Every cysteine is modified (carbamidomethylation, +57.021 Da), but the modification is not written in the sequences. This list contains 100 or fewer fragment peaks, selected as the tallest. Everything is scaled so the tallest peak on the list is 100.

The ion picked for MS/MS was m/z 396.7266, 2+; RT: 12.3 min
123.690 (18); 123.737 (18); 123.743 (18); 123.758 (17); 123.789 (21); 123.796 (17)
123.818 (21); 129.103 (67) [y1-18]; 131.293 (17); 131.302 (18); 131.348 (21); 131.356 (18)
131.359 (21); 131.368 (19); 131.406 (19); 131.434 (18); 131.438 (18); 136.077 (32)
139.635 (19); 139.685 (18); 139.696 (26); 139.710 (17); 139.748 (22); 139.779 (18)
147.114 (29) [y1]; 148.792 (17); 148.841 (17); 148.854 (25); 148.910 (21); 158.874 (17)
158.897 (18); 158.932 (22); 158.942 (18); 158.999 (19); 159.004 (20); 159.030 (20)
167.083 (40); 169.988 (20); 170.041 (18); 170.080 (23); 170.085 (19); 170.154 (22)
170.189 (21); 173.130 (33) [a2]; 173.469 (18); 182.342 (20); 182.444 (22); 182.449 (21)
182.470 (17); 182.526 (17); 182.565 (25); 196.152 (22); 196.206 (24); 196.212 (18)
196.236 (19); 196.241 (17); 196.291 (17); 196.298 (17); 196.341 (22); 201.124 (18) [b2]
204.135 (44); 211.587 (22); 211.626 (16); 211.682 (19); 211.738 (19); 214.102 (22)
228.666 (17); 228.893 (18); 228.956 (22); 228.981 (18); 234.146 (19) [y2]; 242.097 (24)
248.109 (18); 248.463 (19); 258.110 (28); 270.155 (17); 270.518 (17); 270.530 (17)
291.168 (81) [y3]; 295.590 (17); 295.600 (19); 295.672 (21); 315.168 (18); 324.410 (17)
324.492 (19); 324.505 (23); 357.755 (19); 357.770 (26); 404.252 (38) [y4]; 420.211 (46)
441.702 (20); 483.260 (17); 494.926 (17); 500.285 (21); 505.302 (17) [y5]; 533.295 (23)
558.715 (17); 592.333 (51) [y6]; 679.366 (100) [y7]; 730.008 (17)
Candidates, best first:
1. ISSTIGSK	99%
Modified residues: none
Elemental formula: C33H61N9O13
Monoisotopic mass: 791.4389 Da
Error: -0.3 ppm
Share of listed intensity explained: 20%
Organism: Kuenenia stuttgartiensis
Peptide ends: one end was not made by the enzyme
Order not fixed by the main ion series: none

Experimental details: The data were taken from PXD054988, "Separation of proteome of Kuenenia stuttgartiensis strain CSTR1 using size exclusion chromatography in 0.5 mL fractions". The origin of the sample is Candidatus Kuenenia stuttgartensis. Cell extract of the anammox bacterium Kuenenia stuttgartiensis strain CSTR1 was separated by size exclusion chromatography into 0.5 mL fractions. Each fraction and the crude extract were analysed by shotgun proteomics to map protein elution profiles. Recorded for this sample: run type: fraction series; strain: CSTR1; material: cell extract; extract: size exclusion fraction F17 (0.5 mL); fraction: F17. Protein digestion was performed with trypsin. Tandem mass spectra were obtained on Orbitrap Fusion by means of HCD fragmentation.